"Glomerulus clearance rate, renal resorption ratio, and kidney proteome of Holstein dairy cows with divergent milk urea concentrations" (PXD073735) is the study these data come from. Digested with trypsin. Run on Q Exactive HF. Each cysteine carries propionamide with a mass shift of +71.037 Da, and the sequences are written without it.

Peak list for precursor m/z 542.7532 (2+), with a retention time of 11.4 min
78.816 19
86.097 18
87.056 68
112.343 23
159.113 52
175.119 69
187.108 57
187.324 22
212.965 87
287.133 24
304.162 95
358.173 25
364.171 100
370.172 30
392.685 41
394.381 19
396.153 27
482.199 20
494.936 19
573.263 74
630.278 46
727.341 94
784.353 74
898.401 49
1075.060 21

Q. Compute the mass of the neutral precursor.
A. 1083.492 Da, the result of (m/z minus 1.00728) times 2.

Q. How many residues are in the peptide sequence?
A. The peptide has 11 residues.

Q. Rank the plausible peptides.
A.
1. VSNGPGPGDER (0.99)

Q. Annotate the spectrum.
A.
175.12,y1
304.16,y2
573.26,y5
287.13,y5++
630.28,y6
727.34,y7
364.17,y7++
784.35,y8
392.69,y8++
898.40,y9
187.11,b2
358.17,b4
159.11,a2
87.06,Imm-N

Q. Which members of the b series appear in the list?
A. b2 and b4.

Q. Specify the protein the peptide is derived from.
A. BH3-interacting domain death agonist (BID, F6QP63), residues 37 to 47.

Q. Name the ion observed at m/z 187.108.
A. m/z 187.108 is labelled b2, which refers to the first 2 residues (VS), charge 1+.

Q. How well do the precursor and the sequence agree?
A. Error -2.4 ppm vs. calculated m/z 542.7545.